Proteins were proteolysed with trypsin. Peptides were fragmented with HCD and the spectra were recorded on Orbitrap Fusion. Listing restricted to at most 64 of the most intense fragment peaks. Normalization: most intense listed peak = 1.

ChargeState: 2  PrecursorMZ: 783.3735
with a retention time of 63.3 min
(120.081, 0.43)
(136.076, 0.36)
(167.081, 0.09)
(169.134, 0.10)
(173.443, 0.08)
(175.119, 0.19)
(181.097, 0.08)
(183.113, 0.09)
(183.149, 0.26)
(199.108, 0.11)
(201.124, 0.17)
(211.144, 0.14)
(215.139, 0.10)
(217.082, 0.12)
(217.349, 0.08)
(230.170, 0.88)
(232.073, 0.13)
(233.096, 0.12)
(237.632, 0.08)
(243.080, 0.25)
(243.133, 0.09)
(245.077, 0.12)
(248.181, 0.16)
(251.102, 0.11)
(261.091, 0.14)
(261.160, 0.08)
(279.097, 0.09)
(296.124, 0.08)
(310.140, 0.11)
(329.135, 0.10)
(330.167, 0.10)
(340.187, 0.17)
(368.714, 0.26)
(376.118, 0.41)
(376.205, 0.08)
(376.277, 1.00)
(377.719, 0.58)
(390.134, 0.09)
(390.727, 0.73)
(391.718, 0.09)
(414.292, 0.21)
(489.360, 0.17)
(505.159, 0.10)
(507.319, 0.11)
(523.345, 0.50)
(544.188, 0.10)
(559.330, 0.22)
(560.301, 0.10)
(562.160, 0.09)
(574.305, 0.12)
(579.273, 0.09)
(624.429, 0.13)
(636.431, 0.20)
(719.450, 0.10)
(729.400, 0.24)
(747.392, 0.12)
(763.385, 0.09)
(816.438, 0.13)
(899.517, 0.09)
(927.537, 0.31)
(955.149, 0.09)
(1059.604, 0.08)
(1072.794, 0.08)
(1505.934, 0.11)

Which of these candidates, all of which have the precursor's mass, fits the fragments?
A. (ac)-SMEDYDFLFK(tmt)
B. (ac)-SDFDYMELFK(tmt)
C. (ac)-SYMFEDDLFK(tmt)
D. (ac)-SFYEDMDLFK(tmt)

Answer: A

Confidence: high
Interpreted peaks:
m/z 120.081: imm F
m/z 136.076: imm Y
m/z 230.170: cleaved tag
m/z 233.096: a2
m/z 243.080: b2-H2O
m/z 261.091: b2
m/z 376.118: internal MED
m/z 376.277: y1
m/z 390.134: b3
m/z 505.159: b4
m/z 523.345: y2
m/z 636.431: y3